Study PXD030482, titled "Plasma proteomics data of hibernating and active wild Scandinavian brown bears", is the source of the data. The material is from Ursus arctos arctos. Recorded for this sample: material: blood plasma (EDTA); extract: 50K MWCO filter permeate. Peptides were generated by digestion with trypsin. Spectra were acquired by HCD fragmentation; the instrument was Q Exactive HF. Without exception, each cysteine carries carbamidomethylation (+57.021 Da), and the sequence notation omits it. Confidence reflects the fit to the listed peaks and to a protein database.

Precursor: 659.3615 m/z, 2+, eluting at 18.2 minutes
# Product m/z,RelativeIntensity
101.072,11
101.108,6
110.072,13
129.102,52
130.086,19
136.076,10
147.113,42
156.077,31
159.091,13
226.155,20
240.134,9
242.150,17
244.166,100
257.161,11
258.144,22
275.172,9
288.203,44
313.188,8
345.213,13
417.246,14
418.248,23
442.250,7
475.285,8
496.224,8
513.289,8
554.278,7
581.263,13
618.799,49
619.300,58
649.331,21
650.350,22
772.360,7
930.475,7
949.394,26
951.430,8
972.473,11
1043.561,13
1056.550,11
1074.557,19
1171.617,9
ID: (+26)-TKGQINDIFQK
Confidence: less likely, 35%
Close rivals: something unlisted - more likely than not, 65%
Observed mass: 1316.708 Da
Peak identities:
y1 +K: 147.11
y2 +Q: 275.17
y5 +DIF: 650.35
b3 +(+26)-TKG: 313.19
b9: 1043.56
b10 +Q: 1171.62
y1-18: 129.10
y1-17: 130.09
y2-18: 257.16
y2-17: 258.14
immonium Q: 101.07
immonium K: 101.11